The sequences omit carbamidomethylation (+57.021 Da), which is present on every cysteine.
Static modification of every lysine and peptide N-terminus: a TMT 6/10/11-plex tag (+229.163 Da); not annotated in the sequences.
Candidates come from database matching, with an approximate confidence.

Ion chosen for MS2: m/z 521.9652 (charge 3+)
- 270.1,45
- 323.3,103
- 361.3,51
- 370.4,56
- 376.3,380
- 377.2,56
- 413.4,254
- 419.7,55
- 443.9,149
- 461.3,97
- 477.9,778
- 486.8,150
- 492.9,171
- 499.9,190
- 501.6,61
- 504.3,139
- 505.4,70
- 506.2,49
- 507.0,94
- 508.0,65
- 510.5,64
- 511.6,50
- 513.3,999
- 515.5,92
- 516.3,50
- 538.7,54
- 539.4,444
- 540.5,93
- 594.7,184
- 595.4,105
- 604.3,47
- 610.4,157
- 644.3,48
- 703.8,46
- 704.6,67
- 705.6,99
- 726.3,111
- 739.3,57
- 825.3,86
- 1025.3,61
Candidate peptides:
1. GYIYVEAYK - near certain
Molecular formula: C70[13C]8H116N12[15N]2O19; Theoretical neutral mass: 1562.8750 Da; Mass error: -0.8 ppm; Explained intensity: 64%; Backbone bonds with an ion: 5 of 8; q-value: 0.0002; Protein match: Transcription elongation factor SPT5 (SUPT5H, O00267); Protein positions: 223-231; Taxon: Homo sapiens
Peak labels:
- y1, 376.3
- y2, 539.4
- y2^2, 270.1
- y3, 610.4
- y4^2, 370.4
- y5^2, 419.7
- b4, 726.3
- b5^2, 413.4
- b6^2, 477.9
- b7^2, 513.3
- b8^2, 594.7
- y4-H2O^2, 361.3
- b7-H2O^2, 504.3
- y1 isotope, 377.2
- y2 isotope, 540.5

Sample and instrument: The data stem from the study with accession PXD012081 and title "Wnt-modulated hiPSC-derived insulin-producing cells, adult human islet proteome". The sample is from Homo sapiens. enzyme=trypsin. Instrument and fragmentation method: Orbitrap Fusion, CID. Fragment masses are of low resolution, good to about 0.5 m/z.